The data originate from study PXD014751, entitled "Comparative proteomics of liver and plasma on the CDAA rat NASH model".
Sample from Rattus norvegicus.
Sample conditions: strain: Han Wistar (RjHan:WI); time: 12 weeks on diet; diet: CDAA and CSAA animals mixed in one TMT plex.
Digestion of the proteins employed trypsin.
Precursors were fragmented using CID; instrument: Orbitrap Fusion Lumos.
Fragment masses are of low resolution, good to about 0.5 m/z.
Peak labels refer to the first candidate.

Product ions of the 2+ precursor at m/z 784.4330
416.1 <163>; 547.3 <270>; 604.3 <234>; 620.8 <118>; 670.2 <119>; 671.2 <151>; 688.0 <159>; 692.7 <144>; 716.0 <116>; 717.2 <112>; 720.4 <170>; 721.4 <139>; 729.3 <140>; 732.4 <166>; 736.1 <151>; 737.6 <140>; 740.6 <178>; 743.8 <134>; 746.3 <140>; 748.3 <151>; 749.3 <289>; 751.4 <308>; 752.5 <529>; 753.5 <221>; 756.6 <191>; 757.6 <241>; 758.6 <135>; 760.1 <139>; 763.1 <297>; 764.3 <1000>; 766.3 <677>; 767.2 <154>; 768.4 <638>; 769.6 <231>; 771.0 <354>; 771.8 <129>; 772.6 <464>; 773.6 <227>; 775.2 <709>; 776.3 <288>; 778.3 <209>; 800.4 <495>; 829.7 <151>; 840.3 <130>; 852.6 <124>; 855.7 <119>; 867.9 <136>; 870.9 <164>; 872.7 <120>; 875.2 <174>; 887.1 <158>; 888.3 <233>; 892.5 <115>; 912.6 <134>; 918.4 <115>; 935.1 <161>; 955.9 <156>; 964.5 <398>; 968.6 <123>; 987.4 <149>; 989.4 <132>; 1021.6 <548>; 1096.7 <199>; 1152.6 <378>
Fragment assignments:
* 768.4 = y7
* 964.5 = y9
* 1021.6 = y10
* 1152.6 = y11
* 416.1 = b1
* 547.3 = b2
* 604.3 = b3
* 800.4 = b5
* 751.4 = y7-NH3
* 775.2 = p-H2O^2
* 769.6 = y7 isotope
Matches: {"[TMT6plex]-WMGPVPPTLNAR": "99%"}
PTMs: a TMT 6/10/11-plex tag on the N-terminus
Chemical formula: C69[13C]4H115N18[15N]O17S
Theoretical neutral mass: 1566.8544 Da
Precursor mass error: -1.9 ppm
Explained intensity: 29%
Bond coverage: 4 of 11
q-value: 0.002
Species: Rattus norvegicus
Measured neutral mass: 1566.851 Da
Residues whose order the peaks leave open: P4-V5, P6-R12